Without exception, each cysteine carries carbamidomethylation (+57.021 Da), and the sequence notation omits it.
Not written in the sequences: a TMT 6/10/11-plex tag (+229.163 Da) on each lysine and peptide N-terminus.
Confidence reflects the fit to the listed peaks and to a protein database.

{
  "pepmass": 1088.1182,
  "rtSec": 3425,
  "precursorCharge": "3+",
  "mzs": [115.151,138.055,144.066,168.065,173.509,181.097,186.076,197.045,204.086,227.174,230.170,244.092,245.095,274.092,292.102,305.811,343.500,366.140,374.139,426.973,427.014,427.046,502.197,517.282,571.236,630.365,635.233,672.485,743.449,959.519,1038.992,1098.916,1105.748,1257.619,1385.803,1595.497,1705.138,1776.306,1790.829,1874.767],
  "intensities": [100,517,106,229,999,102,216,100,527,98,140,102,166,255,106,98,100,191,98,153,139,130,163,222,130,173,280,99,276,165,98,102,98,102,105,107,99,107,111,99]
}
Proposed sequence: TGEILSESSM(+15.99)ENDDEATEVTDEPM(+15.99)EQD
Confidence: 60%
Annotated peaks: 230.170 (tag ion), 244.092 (y2-H2O), 517.282 (b3), 571.236 (y5-CH4SO), 630.365 (b4), 635.233 (y5), 743.449 (b5), 959.519 (b7)

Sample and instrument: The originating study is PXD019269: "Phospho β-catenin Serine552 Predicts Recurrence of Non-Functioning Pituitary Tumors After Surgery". The biological source of the sample is Homo sapiens. Sample conditions: material: pituitary tumour tissue; clinical group: non-functioning pituitary tumour; extract: TiO2 phosphopeptide enrichment; tmt channels: non-invasive/non-recurrent (126), invasive (127, 129), recurrent (130); fraction: bRPLC fraction 2. Digest: trypsin. Instrument: LTQ Orbitrap, HCD.